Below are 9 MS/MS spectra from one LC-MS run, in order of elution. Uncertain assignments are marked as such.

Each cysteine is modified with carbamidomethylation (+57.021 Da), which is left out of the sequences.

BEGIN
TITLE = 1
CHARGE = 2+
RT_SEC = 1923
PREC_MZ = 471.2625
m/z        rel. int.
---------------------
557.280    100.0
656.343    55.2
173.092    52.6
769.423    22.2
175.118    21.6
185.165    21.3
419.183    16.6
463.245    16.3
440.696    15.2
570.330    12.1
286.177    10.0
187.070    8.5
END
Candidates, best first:
* TALVGNPNR (prob. 99%)
Fragment ions: 557.280 y5; 656.343 y6; 173.092 b2; 769.423 y7; 175.118 y1; 286.177 b3

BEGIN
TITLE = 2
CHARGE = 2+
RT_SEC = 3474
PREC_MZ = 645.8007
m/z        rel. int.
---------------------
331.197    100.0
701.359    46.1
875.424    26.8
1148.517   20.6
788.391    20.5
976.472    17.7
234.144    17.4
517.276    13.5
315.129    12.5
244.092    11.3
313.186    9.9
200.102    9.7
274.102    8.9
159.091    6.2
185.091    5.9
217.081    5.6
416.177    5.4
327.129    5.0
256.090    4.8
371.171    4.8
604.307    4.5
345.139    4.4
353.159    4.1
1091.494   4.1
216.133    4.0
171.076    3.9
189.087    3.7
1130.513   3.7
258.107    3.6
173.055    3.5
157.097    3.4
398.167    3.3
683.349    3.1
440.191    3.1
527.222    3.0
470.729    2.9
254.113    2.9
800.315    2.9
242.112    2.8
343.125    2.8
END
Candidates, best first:
* AAGDTSSPSWPSK (prob. 99%)
Fragment ions: 331.197 y3; 701.359 y6; 875.424 y8; 1148.517 y11; 788.391 y7; 976.472 y9; 234.144 y2; 517.276 y4; 315.129 b4; 244.092 int AGD; 313.186 y3-H2O; 200.102 b3; 274.102 int GDT; 159.091 W immonium; 185.091 int SP; 217.081 int DT; 416.177 b5; 256.090 int GDT-H2O; 371.171 int PSW; 604.307 y5; 345.139 int AGDT; 353.159 int PSW-H2O; 1091.494 y10; 216.133 y2-H2O; 171.076 int TS-H2O; 189.087 int TS; 1130.513 y11-H2O; 173.055 int GD; 157.097 int SP-CO; 398.167 b5-H2O; 683.349 y6-H2O

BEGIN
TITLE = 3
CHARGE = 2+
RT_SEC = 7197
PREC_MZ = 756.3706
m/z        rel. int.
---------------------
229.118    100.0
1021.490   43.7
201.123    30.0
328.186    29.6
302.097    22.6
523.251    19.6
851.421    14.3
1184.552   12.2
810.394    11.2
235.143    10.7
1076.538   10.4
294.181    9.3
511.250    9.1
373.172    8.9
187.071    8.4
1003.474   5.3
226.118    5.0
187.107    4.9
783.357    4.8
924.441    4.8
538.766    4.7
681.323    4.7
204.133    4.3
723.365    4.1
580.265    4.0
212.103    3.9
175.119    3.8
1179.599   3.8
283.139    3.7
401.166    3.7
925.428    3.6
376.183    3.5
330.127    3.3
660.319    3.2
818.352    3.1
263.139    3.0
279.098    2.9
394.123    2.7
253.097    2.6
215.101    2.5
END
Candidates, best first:
* VEVYPNSSLFGDGK (prob. 99%)
Fragment ions: 229.118 b2; 1021.490 y10; 201.123 a2; 328.186 b3; 523.251 y5; 1184.552 y11; 810.394 y8; 235.143 int VY-CO; 511.250 y10(2+); 1003.474 y10-H2O; 187.107 y2-NH3; 924.441 y9; 204.133 y2; 723.365 y7; 212.103 int PN; 376.183 y4; 263.139 int VY
Probable co-eluting peptide: ADDVYDDVDGQPQGLTGNDFK [z=3] - 187.071 b2; 294.181 y2; 302.097 b3; 401.166 b4; 681.323 y6; 851.421 y8; 1076.538 y10

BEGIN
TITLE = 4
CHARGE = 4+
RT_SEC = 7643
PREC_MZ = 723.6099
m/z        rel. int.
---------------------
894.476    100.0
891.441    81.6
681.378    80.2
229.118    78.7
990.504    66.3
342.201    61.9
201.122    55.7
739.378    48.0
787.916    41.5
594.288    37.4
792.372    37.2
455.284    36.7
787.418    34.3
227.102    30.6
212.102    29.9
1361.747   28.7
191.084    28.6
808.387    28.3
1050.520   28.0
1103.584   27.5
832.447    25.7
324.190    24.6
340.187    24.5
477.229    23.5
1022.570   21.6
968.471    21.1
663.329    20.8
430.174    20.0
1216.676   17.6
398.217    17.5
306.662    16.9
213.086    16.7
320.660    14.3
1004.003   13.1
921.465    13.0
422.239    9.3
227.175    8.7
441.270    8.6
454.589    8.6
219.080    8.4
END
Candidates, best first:
* M[Oxidation]APNPIVFACSNPDPEIKPELAHATR (prob. 90%)
Fragment ions: 894.476 y8; 681.378 y12(2+); 739.378 b7; 787.916 y14(2+)+i; 787.418 y14(2+); 1361.747 y12; 191.084 a2; 340.187 int PEI; 1022.570 y9; 430.174 b4; 422.239 y11(3+); 454.589 y12(3+); 219.080 b2

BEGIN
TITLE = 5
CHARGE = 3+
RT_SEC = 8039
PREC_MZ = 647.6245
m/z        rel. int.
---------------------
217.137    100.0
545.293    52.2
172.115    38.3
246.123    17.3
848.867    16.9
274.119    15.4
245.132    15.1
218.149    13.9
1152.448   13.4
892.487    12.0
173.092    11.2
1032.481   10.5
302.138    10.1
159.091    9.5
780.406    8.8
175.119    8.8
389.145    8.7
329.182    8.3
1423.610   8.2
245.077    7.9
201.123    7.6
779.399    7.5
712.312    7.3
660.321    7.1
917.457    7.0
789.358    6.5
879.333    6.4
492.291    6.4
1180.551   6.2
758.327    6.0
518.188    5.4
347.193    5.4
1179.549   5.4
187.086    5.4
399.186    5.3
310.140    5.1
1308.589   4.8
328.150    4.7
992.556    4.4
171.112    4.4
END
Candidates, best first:
* MLSWDEFDKEDPTEAK (prob. 99%)
Fragment ions: 217.137 a2; 545.293 y5; 246.123 int SW-CO; 848.867 y14(2+); 274.119 int SW; 245.132 b2; 218.149 y2; 1032.481 y9; 159.091 W immonium; 389.145 int SWD; 329.182 y3-H2O; 1423.610 y12; 245.077 int DE; 201.123 y2-NH3; 712.312 y12(2+); 660.321 y6; 917.457 y8; 789.358 y7; 1180.551 y10+i; 518.188 int SWDE; 347.193 y3; 1179.549 y10; 399.186 int PTEA; 310.140 int PTE-H2O; 1308.589 y11; 328.150 int PTE

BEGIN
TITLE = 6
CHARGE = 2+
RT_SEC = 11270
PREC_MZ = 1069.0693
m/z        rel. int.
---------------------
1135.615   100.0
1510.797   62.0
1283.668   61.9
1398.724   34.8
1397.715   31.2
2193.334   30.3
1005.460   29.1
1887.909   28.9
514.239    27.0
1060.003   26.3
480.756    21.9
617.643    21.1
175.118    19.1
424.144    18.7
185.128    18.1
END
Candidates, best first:
* ALEEALLDFPGAAIVISHDR (prob. 90%)
Fragment ions: 1135.615 y11; 1510.797 b15; 1398.724 y13+i; 1397.715 y13; 514.239 y4; 175.118 y1; 185.128 b2

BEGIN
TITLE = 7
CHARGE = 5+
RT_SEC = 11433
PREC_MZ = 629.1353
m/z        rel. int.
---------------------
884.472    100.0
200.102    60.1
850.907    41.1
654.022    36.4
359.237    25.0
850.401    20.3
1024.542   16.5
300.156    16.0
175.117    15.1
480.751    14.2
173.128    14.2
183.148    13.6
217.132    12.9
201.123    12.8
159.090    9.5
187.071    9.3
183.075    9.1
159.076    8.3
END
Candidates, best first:
* AQFPLIGDPTHQLTNAFGVHIPEEGLALR (prob. 60%)
Fragment ions: 884.472 y8; 200.102 b2; 359.237 y3; 300.156 int EGL; 175.117 y1; 187.071 int EG; 183.075 b2-NH3; 159.076 int EG-CO

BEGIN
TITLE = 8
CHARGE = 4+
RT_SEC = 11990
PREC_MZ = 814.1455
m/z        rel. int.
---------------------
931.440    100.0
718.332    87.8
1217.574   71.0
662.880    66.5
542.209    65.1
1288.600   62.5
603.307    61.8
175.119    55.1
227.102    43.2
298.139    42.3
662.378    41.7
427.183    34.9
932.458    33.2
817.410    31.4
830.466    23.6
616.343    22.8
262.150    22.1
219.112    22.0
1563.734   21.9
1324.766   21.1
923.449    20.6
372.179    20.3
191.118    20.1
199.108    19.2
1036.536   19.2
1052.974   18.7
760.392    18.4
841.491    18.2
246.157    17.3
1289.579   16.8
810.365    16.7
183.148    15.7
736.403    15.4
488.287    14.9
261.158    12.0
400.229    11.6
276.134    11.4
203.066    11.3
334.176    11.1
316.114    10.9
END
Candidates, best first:
* AFLEEIGYLLPEAEDFQAGTQNVDDEIAR (prob. 99%)
Fragment ions: 931.440 y8; 718.332 y6; 1217.574 y11; 542.209 int PEAED; 1288.600 y12; 603.307 y5; 175.119 y1; 227.102 int PE; 298.139 int PEA; 427.183 int PEAE; 817.410 y7; 219.112 b2; 1563.734 y14; 923.449 b8; 372.179 int LEE; 191.118 a2; 199.108 int PE-CO; 1036.536 b9; 1052.974 y19(2+); 760.392 b7; 246.157 y2; 488.287 y4; 261.158 int FL; 276.134 int FQ; 334.176 int IGY; 316.114 int AED

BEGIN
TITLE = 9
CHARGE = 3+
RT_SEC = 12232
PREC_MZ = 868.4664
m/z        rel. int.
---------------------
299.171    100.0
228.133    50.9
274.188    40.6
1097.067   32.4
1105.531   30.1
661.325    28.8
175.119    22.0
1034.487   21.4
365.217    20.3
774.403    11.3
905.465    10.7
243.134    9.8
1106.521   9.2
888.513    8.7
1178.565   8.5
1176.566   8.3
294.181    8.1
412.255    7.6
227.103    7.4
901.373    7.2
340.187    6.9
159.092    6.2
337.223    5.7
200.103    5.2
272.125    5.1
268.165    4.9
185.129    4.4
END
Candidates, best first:
* VQALPPVAPELLAQAAEMLGNTDVR (prob. 90%)
Fragment ions: 299.171 b3; 228.133 b2; 274.188 y2; 1105.531 y10; 661.325 y6; 175.119 y1; 1034.487 y9; 365.217 int PPVA; 774.403 y7; 243.134 int EL; 1176.566 y11; 294.181 int PPV; 412.255 b4; 227.103 int PE; 340.187 int PEL; 200.103 int QA; 272.125 int AAE; 268.165 int PVA; 185.129 int AL

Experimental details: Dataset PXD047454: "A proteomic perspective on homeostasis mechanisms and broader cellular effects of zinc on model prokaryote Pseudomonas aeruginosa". Organism: Pseudomonas aeruginosa PAO1. Conditions of this sample: material: cells; medium: M9 minimal medium; time: 16 h (mid-log phase). Digestion: trypsin. The experiment used Q Exactive as its mass spectrometer.